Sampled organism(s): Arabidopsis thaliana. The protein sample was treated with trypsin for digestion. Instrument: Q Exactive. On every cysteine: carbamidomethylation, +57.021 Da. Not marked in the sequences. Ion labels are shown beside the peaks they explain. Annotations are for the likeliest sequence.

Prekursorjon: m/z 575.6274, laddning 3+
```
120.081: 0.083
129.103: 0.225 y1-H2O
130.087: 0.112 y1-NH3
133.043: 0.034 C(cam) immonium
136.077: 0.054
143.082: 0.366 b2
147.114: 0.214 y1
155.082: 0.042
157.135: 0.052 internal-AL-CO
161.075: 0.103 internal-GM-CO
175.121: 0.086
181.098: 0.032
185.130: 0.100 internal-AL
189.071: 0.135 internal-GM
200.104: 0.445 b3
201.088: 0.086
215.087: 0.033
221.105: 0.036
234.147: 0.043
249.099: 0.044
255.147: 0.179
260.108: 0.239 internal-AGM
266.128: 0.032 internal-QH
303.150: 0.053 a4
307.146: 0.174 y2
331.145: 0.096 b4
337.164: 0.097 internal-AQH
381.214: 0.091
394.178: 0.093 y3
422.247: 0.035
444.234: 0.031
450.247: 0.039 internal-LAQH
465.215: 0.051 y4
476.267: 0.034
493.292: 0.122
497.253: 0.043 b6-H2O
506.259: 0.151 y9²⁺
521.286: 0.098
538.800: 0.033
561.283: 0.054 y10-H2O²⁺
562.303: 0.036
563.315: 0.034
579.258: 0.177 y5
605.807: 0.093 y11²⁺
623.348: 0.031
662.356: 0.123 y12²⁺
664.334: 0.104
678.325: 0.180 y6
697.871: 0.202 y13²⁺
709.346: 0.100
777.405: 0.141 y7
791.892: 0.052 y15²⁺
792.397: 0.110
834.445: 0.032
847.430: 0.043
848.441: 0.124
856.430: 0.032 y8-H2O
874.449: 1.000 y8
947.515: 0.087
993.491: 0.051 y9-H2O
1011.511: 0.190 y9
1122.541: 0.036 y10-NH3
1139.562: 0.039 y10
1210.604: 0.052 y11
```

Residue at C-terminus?
Lysine, written K.

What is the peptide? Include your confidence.
AAGMALAQHPVVNASCK
How sure: high

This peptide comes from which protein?
Dihydrolipoyllysine-residue acetyltransferase component 4 of pyruvate dehydrogenase complex, chloroplastic (LTA2, Q9SQI8), residues 316 to 332; it is shared, with other genes numbering 2.

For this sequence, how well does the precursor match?
Calc. m/z 575.6239, error +6.1 ppm.